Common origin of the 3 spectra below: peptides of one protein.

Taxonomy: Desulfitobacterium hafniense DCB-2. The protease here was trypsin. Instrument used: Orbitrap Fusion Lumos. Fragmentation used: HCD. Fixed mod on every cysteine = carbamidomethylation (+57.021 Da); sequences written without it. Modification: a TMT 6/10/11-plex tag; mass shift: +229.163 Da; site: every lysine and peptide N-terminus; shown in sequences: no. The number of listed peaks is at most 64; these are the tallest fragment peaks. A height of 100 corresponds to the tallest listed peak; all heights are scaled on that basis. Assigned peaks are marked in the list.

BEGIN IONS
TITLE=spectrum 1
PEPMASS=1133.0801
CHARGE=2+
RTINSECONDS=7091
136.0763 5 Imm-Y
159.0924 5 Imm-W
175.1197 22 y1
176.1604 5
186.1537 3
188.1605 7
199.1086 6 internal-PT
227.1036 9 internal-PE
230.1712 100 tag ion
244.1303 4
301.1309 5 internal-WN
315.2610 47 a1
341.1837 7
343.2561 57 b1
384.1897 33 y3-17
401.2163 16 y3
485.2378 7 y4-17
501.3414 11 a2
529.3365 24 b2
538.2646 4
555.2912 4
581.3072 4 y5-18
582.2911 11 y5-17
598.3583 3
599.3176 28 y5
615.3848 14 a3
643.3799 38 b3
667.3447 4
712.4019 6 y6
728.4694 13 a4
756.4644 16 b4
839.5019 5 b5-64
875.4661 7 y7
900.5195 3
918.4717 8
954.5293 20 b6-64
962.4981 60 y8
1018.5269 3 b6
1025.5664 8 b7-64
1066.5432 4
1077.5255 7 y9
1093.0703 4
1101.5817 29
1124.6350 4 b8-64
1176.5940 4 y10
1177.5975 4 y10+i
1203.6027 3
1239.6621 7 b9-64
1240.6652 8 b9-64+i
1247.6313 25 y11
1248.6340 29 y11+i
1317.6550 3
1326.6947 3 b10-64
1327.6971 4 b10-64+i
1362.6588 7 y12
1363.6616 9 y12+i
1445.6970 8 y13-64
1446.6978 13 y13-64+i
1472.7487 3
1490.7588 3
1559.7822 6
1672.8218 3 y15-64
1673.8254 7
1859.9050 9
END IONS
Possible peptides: {"IWNLM[Oxidation]DAVDSYIPTPER": "99%"}

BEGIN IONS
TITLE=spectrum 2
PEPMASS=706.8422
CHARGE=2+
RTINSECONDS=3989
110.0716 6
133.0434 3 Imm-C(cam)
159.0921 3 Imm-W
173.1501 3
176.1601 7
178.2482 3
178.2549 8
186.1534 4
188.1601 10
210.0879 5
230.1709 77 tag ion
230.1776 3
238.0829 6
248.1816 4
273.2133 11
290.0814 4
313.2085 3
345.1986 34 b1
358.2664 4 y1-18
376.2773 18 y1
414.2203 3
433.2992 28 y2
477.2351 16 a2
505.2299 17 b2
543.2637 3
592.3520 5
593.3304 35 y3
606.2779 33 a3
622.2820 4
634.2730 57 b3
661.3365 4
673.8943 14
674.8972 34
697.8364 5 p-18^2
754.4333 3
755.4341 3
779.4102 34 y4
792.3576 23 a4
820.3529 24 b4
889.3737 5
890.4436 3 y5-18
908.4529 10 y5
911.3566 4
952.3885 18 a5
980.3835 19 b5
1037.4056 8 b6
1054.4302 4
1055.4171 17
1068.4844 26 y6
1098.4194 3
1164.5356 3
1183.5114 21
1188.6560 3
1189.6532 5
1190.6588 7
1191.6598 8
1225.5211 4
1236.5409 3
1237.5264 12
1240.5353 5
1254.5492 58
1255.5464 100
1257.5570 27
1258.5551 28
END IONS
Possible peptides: {"DCEWCGK": "99%"}

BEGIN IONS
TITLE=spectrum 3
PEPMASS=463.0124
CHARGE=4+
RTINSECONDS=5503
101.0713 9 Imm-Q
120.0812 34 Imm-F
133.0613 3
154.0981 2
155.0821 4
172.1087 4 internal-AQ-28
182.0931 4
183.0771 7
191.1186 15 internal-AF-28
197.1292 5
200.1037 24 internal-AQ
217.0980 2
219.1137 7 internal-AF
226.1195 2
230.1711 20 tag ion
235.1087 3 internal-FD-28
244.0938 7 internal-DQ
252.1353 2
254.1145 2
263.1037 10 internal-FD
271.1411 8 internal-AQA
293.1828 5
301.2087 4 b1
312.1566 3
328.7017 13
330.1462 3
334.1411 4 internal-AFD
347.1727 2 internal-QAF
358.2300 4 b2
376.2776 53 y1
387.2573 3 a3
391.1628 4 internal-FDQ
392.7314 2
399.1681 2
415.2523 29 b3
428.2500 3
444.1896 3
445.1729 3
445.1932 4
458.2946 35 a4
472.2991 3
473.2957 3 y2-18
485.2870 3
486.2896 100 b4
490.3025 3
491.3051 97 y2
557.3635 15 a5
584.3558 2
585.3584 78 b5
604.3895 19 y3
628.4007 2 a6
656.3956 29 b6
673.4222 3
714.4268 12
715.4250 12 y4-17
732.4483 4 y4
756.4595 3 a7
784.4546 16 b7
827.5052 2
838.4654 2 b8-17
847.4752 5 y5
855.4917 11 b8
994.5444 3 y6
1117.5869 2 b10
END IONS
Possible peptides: {"AGGAVAQAFDQIDK": "99%"}

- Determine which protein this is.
  Elongation factor Tu (tuf, B8G1W4).

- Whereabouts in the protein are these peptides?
  AGGAVAQAFDQIDK (39-52), DCEWCGK (187-193), IWNLMDAVDSYIPTPER (194-210).

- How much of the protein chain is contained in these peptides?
  That is 38 of 400 residues, so 10%.